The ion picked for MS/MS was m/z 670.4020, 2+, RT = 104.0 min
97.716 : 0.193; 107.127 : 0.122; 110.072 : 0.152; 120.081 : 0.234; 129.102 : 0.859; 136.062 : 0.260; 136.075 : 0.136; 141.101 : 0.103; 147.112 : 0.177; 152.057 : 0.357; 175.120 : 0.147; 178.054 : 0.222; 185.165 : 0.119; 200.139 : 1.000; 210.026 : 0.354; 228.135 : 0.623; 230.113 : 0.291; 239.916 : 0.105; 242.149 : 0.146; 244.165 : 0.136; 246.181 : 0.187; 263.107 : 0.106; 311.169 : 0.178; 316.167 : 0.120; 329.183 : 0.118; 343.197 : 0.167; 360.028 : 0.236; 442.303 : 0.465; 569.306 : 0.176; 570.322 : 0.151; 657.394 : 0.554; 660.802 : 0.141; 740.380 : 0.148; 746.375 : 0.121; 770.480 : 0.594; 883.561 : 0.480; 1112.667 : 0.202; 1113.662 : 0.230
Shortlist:
1. NITQIIGGTPVVK | 0.99
Monoisotopic mass: 1338.7871 Da
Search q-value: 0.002
Organism: Staphylococcus aureus
Peptide ends: one end was not made by the enzyme
Residues whose order the peaks leave open: N1-I2, G7-T9, P10-V11
Marked peaks:
147.112 → y1
246.181 → y2
442.303 → y4
657.394 → y7
770.480 → y8
883.561 → y9
1112.667 → y11
228.135 → b2
329.183 → b3
570.322 → b5
129.102 → y1-H2O
311.169 → b3-H2O
200.139 → a2
230.113 → internal-TQ
242.149 → internal-QI
343.197 → internal-ITQ
1113.662 → y11 iso1

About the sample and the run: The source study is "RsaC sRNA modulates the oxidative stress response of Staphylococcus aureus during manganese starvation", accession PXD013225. The sample was obtained from Staphylococcus aureus. The sample: material: cytoplasmic proteins; method: label-free nanoLC-MS/MS. enzyme=trypsin.